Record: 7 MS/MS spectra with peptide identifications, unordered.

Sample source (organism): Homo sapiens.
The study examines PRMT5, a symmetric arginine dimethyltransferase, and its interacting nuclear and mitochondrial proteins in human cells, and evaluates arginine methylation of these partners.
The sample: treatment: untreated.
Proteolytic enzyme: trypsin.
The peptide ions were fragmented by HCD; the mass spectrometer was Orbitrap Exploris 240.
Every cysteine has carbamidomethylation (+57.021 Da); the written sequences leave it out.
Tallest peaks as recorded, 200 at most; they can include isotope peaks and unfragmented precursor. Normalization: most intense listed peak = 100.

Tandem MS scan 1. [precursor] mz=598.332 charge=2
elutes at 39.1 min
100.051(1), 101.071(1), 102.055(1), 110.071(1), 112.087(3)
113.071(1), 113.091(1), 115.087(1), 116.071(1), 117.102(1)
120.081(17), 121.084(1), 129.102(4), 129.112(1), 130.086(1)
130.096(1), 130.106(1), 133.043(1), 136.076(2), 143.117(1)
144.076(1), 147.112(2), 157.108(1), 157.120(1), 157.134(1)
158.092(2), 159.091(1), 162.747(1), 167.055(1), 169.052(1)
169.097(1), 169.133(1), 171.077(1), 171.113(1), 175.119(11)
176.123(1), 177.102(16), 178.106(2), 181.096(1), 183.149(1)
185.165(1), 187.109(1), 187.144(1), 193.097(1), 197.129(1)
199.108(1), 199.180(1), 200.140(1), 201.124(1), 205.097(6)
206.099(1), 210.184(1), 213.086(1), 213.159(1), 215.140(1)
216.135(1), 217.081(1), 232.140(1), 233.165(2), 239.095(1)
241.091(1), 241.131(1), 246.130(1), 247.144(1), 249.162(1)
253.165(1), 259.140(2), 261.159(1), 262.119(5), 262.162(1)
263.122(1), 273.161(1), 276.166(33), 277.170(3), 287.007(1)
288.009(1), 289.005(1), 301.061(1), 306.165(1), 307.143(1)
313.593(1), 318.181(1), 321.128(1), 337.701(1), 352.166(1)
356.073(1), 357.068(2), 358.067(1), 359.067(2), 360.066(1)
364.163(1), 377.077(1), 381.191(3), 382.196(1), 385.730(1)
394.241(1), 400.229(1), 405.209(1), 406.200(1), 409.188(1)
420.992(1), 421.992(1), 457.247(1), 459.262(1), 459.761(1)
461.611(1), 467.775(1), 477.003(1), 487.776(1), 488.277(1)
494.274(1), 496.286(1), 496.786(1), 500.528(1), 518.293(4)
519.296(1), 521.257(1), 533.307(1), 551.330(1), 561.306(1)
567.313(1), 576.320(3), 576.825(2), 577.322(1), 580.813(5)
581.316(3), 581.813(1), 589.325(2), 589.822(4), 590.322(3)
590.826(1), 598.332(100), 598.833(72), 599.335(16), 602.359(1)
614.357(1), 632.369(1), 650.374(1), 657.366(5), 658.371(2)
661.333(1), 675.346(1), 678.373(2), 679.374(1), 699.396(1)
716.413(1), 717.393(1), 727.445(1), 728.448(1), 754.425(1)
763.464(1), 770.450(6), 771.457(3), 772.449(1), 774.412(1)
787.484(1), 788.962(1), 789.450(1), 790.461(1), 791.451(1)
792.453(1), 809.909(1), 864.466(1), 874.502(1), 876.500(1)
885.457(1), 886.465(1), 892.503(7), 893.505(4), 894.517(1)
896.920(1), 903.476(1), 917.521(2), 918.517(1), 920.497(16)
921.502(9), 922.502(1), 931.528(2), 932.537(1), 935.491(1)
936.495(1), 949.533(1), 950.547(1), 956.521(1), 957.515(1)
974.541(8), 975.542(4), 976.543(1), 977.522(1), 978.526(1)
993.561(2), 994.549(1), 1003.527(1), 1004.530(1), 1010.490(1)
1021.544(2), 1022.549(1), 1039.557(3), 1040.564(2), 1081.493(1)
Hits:
* GFGFIRLETR 99%
Annotation:
  102.055 imm. E
  112.087 imm. R-NH3
  113.091 imm. R-NH3 13C
  120.081 imm. F
  121.084 imm. F 13C
  129.112 imm. R
  157.108 y1-H2O
  158.092 y1-NH3
  175.119 y1
  176.123 y1 13C
  177.102 a2
  178.106 a2 13C
  205.097 b2
  206.099 b2 13C
  233.165 FI-CO internal
  259.140 y2-NH3
  261.159 FI internal
  262.119 b3
  262.162 FI internal 13C
  263.122 b3 13C
  276.166 y2
  277.170 y2 13C
  318.181 GFI internal
  337.701 y5²⁺
  352.166 FGF internal
  381.191 a4
  382.196 a4 13C
  385.730 y6-NH3²⁺
  394.241 y6²⁺
  405.209 y3
  409.188 b4
  459.262 y7-NH3²⁺
  459.761 y7-NH3²⁺ 13C
  467.775 y7²⁺
  487.776 y8-NH3²⁺
  488.277 y8-NH3²⁺ 13C
  496.286 y8²⁺
  496.786 y8²⁺ 13C
  518.293 y4
  519.296 y4 13C
  561.306 y9-NH3²⁺
  589.325 precursor-H2O²⁺
  589.822 precursor-NH3²⁺
  590.322 precursor-NH3²⁺ 13C
  590.826 precursor-NH3²⁺ 13C2
  598.332 precursor²⁺
  598.833 precursor²⁺ 13C
  599.335 precursor²⁺ 13C2
  650.374 a6
  657.366 y5-NH3
  658.371 y5-NH3 13C
  678.373 b6
  679.374 b6 13C
  763.464 a7
  770.450 y6-NH3
  771.457 y6-NH3 13C
  787.484 y6
  791.451 b7
  792.453 b7 13C
  892.503 a8
  893.505 a8 13C
  903.476 b8-NH3
  917.521 y7-NH3
  918.517 y7-NH3 13C
  920.497 b8
  921.502 b8 13C
  922.502 b8 13C2
  974.541 y8-NH3
  975.542 y8-NH3 13C
  976.543 y8-NH3 13C2
  1003.527 b9-H2O
  1004.530 b9-H2O 13C
  1021.544 b9
  1022.549 b9 13C

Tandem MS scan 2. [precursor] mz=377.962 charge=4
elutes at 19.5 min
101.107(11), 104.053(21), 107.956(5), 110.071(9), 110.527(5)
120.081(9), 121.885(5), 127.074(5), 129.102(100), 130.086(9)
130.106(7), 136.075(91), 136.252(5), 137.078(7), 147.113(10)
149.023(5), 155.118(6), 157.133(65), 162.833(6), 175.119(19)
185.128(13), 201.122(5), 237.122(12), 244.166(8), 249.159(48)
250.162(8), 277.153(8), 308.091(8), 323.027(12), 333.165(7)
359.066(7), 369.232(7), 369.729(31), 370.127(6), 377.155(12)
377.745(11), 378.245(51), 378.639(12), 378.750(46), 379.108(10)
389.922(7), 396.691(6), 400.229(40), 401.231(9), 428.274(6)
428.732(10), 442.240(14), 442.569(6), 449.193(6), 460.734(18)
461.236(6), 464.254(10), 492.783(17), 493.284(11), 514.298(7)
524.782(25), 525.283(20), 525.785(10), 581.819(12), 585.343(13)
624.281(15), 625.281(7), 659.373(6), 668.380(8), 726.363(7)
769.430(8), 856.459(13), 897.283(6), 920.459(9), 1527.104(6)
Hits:
* ALYIKSTM[Oxidation]GKPQR 99%
Annotation:
  101.107 imm. K
  104.053 imm. M
  136.075 imm. Y
  137.078 imm. Y 13C
  157.133 a2
  175.119 y1
  185.128 b2
  249.159 LY-CO internal
  250.162 LY-CO internal 13C
  277.153 LY internal
  400.229 y3
  401.231 y3 13C
  428.732 y8-CH4SO²⁺
  442.240 y11³⁺
  460.734 y8²⁺
  461.236 y8²⁺ 13C
  492.783 y9-CH4SO²⁺
  493.284 y9-CH4SO²⁺ 13C
  524.782 y9²⁺
  525.283 y9²⁺ 13C
  525.785 y9²⁺ 13C2
  585.343 y5
  659.373 b6-NH3
  668.380 y6-CH4SO
  769.430 y7-CH4SO
  856.459 y8-CH4SO
  920.459 y8

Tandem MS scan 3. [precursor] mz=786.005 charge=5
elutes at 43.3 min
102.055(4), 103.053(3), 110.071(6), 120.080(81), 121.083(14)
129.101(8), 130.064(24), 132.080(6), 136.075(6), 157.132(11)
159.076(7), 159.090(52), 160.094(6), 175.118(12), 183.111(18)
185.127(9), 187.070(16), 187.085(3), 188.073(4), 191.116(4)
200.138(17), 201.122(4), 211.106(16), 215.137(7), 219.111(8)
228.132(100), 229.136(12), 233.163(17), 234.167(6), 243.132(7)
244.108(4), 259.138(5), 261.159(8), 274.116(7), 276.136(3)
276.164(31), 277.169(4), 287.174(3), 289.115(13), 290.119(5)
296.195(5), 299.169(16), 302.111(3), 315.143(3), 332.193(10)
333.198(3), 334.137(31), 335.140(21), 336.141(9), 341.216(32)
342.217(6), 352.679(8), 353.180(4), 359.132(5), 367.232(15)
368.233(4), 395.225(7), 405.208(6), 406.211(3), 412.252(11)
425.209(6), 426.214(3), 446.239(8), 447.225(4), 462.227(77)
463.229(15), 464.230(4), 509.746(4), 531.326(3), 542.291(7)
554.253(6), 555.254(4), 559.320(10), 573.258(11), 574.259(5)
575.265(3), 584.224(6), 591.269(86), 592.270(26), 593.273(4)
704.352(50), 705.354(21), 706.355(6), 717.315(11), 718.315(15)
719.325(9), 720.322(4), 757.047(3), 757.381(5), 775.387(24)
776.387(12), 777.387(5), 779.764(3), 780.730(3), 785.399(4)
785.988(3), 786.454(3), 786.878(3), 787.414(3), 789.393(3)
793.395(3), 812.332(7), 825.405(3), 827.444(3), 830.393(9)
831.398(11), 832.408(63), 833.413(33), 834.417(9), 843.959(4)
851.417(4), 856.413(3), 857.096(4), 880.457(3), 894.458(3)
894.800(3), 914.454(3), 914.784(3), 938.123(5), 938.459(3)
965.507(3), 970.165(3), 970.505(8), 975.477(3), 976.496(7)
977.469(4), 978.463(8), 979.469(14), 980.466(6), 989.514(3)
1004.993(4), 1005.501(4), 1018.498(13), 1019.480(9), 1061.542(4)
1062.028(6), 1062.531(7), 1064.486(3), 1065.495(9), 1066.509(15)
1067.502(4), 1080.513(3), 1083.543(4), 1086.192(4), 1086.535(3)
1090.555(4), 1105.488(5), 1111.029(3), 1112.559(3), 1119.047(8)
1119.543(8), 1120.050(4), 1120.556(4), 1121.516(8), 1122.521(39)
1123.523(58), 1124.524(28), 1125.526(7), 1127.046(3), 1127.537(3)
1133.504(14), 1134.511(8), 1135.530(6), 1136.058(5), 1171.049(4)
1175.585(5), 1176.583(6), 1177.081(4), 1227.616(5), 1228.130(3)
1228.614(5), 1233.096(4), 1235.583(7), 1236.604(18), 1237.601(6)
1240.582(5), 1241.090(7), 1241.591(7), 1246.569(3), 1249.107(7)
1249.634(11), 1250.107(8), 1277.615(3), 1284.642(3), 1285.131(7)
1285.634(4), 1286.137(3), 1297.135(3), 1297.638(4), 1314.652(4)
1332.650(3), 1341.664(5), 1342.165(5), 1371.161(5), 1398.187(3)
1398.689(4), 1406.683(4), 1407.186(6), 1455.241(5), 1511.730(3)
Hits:
* LNLAFIANLFNRYPALHKPENQDIDWGALEGETR 90%
Annotation:
  102.055 imm. E
  110.071 imm. H
  120.080 imm. F
  121.083 imm. F 13C
  136.075 imm. Y
  157.132 LA-CO internal
  159.076 EG-CO internal
  159.090 imm. W
  160.094 imm. W 13C
  175.118 y1
  185.127 LA internal
  187.070 EG internal
  188.073 EG internal 13C
  191.116 AF-CO internal
  200.138 a2
  211.106 b2-NH3
  215.137 LE-CO internal
  219.111 AF internal
  228.132 b2
  229.136 b2 13C
  233.163 FI-CO internal
  234.167 FI-CO internal 13C
  243.132 LE internal
  244.108 WG internal
  259.138 y2-NH3
  261.159 FI internal
  274.116 DW-CO internal
  276.164 y2
  277.169 y2 13C
  299.169 NLA internal
  302.111 DW internal
  315.143 WGA internal
  332.193 LAF internal
  333.198 LAF internal 13C
  341.216 b3
  342.217 b3 13C
  352.679 y6²⁺
  353.180 y6²⁺ 13C
  359.132 DWG internal
  395.225 b4-NH3
  405.208 y3
  406.211 y3 13C
  412.252 b4
  446.239 NLAF internal
  462.227 y4
  463.229 y4 13C
  464.230 y4 13C2
  509.746 y9²⁺
  531.326 a5
  542.291 b5-NH3
  559.320 b5
  573.258 y5-H2O
  574.259 y5-H2O 13C
  575.265 y5-H2O 13C2
  584.224 PENQD internal
  591.269 y5
  592.270 y5 13C
  593.273 y5 13C2
  704.352 y6
  705.354 y6 13C
  706.355 y6 13C2
  757.381 y7-H2O
  775.387 y7
  776.387 y7 13C
  777.387 y7 13C2
  832.408 y8
  833.413 y8 13C
  834.417 y8 13C2
  970.165 b25³⁺
  970.505 b25³⁺ 13C
  1133.504 y10
  1134.511 y10 13C

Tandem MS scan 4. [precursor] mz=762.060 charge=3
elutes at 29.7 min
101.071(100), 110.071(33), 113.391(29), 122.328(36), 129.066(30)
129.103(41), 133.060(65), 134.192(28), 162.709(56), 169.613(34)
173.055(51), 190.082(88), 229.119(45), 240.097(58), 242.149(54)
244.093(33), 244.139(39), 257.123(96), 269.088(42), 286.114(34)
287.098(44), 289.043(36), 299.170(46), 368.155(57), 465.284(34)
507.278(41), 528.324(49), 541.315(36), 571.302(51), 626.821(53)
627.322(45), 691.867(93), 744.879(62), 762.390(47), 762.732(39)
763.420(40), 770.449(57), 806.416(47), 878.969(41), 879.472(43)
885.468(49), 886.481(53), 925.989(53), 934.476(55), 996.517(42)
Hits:
* SRGKVEIDQQQLTQQQLNGN 99%
Annotation:
  101.071 imm. Q
  133.060 y1
  173.055 y2-NH3
  190.082 y2
  229.119 VE internal
  242.149 QL internal
  244.093 DQ internal
  244.139 b2
  257.123 QQ internal
  286.114 y3-H2O
  287.098 y3-NH3
  507.278 b9²⁺
  528.324 b5
  571.302 b10²⁺
  626.821 b11-NH3²⁺
  627.322 b11-NH3²⁺ 13C
  691.867 b12²⁺
  770.449 b7
  806.416 b14²⁺
  885.468 b8
  925.989 b16-NH3²⁺
  934.476 b16²⁺
  996.517 b9-NH3

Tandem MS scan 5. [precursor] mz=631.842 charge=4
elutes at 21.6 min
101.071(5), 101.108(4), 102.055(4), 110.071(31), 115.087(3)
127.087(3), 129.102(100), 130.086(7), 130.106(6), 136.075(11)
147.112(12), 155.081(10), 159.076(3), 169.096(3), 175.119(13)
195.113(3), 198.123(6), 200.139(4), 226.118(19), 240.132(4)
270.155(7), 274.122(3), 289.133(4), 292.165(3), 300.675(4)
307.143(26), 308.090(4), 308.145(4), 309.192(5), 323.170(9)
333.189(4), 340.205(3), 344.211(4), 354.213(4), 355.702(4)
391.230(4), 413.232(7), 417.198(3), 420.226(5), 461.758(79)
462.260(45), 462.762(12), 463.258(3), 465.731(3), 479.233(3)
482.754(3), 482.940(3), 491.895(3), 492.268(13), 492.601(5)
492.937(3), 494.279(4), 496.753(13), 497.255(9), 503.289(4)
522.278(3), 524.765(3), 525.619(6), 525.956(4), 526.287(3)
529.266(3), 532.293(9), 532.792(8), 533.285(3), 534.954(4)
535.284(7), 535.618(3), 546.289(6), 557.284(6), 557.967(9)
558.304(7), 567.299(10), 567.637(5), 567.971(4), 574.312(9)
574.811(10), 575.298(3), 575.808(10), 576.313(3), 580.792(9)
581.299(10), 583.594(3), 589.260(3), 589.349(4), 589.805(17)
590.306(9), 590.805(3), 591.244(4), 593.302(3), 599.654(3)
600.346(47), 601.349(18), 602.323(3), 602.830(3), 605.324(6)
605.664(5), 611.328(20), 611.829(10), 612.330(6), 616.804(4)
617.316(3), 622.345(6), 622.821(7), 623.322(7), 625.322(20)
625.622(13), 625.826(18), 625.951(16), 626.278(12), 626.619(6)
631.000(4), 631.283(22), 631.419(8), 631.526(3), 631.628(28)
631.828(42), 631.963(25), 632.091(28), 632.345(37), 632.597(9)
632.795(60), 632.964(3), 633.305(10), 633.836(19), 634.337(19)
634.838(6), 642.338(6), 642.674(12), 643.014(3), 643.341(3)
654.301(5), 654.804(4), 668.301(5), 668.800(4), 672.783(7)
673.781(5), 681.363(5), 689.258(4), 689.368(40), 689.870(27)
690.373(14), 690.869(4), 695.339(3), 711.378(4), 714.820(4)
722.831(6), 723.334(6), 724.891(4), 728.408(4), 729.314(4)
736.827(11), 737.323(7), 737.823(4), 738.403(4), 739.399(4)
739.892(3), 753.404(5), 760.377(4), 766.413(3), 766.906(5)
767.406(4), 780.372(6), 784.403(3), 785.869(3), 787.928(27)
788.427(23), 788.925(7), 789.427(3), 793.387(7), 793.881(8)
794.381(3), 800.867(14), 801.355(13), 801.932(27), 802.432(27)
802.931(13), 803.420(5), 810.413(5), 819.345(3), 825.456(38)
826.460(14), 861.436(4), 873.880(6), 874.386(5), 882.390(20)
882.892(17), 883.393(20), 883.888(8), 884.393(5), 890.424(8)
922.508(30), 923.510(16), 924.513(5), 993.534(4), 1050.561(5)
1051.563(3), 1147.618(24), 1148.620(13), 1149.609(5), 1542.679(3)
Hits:
* RRPEPAGGGNVSAKPGAPPQPAVSAR 99%
Annotation:
  101.071 imm. Q
  101.108 imm. K
  102.055 imm. E
  127.087 PG-CO internal
  155.081 PG internal
  159.076 SA internal
  169.096 PA internal
  175.119 y1
  195.113 PP internal
  198.123 PQ-CO internal
  200.139 AK internal
  226.118 PQ internal
  270.155 b4²⁺
  292.165 y6-NH3²⁺
  300.675 y6²⁺
  323.170 PPQ internal
  333.189 y3
  354.213 AKPG internal
  355.702 y7-H2O²⁺
  413.232 y8²⁺
  420.226 PPQP internal
  461.758 y9²⁺
  462.260 y9²⁺ 13C
  462.762 y9²⁺ 13C2
  492.268 b15³⁺
  492.601 b15³⁺ 13C
  492.937 b15³⁺ 13C2
  496.753 b10²⁺
  497.255 b10²⁺ 13C
  503.289 y5
  522.278 b4-NH3
  534.954 b17³⁺
  535.284 b17³⁺ 13C
  535.618 b17³⁺ 13C2
  546.289 b11²⁺
  567.299 b18³⁺
  567.637 b18³⁺ 13C
  567.971 b18³⁺ 13C2
  574.312 y12²⁺
  574.811 y12²⁺ 13C
  580.792 b12-H2O²⁺
  581.299 b12-NH3²⁺
  589.805 b12²⁺
  590.306 b12²⁺ 13C
  590.805 b12²⁺ 13C2
  599.654 b19³⁺
  600.346 y6
  601.349 y6 13C
  616.804 b13-NH3²⁺
  625.322 b13²⁺
  625.826 b13²⁺ 13C
  642.338 b20³⁺
  642.674 b20³⁺ 13C
  689.368 b14²⁺
  689.870 b14²⁺ 13C
  690.373 b14²⁺ 13C2
  690.869 b14²⁺ 13C3
  711.378 y7-NH3
  728.408 y7
  766.413 b16²⁺
  801.932 b17²⁺
  802.432 b17²⁺ 13C
  802.931 b17²⁺ 13C2
  803.420 b8-H2O
  825.456 y8
  826.460 y8 13C
  861.436 b9-NH3
  922.508 y9
  923.510 y9 13C
  924.513 y9 13C2
  993.534 y10
  1050.561 y11
  1051.563 y11 13C
  1147.618 y12
  1148.620 y12 13C

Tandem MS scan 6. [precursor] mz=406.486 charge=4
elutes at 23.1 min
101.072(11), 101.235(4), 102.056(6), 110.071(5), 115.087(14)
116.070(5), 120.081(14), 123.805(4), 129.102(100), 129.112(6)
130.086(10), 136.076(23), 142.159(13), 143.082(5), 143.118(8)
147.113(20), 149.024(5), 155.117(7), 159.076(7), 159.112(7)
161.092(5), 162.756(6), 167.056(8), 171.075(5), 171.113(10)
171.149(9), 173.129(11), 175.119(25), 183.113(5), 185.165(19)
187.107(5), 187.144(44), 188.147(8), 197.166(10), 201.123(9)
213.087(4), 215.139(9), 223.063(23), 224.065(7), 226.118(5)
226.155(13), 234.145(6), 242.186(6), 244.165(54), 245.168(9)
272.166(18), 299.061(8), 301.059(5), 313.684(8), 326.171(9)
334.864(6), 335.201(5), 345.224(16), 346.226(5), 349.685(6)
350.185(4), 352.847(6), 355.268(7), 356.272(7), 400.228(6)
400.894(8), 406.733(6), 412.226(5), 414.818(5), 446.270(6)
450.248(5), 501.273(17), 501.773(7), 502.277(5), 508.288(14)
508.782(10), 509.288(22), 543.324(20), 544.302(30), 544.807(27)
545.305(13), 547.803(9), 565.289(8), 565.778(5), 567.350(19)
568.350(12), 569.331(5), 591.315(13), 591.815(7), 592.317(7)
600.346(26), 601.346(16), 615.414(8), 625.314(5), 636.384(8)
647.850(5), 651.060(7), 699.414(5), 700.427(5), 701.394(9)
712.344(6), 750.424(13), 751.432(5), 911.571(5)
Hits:
* KVTLSTDKNKYGIR 90%
Annotation:
  129.112 imm. R
  136.076 imm. Y
  175.119 y1
  345.224 y3
  346.226 y3 13C
  508.288 y4
  547.803 y9²⁺
  591.315 y10²⁺
  591.815 y10²⁺ 13C
  592.317 y10²⁺ 13C2
  636.384 y5
  647.850 y11²⁺
  750.424 y6
  751.432 y6 13C

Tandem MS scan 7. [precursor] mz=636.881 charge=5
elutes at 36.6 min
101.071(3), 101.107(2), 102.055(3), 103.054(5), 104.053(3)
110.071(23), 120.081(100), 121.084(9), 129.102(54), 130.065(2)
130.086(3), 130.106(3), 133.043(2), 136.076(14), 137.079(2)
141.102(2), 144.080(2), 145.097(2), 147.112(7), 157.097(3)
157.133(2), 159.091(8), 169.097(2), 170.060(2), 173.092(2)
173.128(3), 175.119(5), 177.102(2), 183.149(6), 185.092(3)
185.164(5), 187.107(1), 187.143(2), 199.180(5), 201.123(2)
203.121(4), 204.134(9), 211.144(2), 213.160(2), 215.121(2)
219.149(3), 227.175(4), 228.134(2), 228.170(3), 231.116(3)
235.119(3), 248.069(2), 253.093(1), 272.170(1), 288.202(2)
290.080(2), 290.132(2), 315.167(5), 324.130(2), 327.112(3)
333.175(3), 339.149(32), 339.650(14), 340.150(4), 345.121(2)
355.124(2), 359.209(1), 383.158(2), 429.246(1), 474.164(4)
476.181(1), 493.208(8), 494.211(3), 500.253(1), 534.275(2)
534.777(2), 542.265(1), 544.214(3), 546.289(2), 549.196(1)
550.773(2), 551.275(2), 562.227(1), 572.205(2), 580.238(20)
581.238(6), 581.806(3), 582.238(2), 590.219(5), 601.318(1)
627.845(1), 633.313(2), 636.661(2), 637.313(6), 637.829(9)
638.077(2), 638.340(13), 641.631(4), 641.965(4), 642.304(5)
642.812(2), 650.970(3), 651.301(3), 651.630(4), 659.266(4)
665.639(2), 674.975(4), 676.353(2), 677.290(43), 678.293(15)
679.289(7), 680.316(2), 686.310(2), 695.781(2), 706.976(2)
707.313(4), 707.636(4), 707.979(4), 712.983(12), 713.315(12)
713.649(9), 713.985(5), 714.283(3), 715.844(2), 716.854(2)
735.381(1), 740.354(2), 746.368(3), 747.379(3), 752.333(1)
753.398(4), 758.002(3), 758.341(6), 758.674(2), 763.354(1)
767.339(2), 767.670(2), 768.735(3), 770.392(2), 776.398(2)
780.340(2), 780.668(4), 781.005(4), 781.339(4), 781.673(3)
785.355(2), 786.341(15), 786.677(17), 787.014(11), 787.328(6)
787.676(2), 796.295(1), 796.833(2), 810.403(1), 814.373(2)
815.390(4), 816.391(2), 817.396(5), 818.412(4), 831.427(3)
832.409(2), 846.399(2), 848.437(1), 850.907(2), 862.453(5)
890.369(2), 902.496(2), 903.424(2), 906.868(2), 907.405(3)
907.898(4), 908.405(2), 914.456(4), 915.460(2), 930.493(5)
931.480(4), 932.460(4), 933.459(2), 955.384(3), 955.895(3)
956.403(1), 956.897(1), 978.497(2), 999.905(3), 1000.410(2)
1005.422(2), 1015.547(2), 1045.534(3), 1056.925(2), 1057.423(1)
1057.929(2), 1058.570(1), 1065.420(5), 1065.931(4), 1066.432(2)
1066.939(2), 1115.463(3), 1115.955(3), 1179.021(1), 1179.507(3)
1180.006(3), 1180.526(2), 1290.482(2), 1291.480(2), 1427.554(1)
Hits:
* KVMWNTAVHSEFMHDHADYGFPSCEGK 99%
Annotation:
  101.107 a1
  102.055 imm. E
  104.053 imm. M
  110.071 imm. H
  120.081 imm. F
  121.084 imm. F 13C
  129.102 y1-H2O
  130.086 y1-NH3
  130.106 y1-H2O 13C
  133.043 imm. C(cam)
  136.076 imm. Y
  137.079 imm. Y 13C
  145.097 TA-CO internal
  147.112 y1
  157.097 PS-CO internal
  159.091 imm. W
  173.092 TA internal
  185.092 PS internal
  187.107 y2-NH3
  203.121 VM-CO internal
  204.134 y2
  211.144 b2-NH3
  228.170 b2
  231.116 VM internal
  248.069 SC internal
  253.093 HD internal
  290.080 CE internal
  315.167 y3-H2O
  324.130 DHA internal
  327.112 PSC-H2O internal
  333.175 y3
  339.149 y6²⁺
  339.650 y6²⁺ 13C
  340.150 y6²⁺ 13C2
  345.121 PSC internal
  359.209 b3
  474.164 PSCE internal
  476.181 y4-NH3
  493.208 y4
  494.211 y4 13C
  534.275 b9²⁺
  534.777 b9²⁺ 13C
  562.227 y5-H2O
  580.238 y5
  581.238 y5 13C
  582.238 y5 13C2
  633.313 b11-H2O²⁺
  642.304 b11²⁺
  642.812 b11²⁺ 13C
  650.970 b16³⁺
  651.301 b16³⁺ 13C
  651.630 b16³⁺ 13C2
  677.290 y6
  678.293 y6 13C
  712.983 b18³⁺
  713.315 b18³⁺ 13C
  713.649 b18³⁺ 13C2
  713.985 b18³⁺ 13C3
  715.844 b12²⁺
  767.339 b19³⁺
  767.670 b19³⁺ 13C
  786.341 b20³⁺
  786.677 b20³⁺ 13C
  787.014 b20³⁺ 13C2
  831.427 b7
  907.405 b15²⁺
  930.493 b8
  1179.021 b20²⁺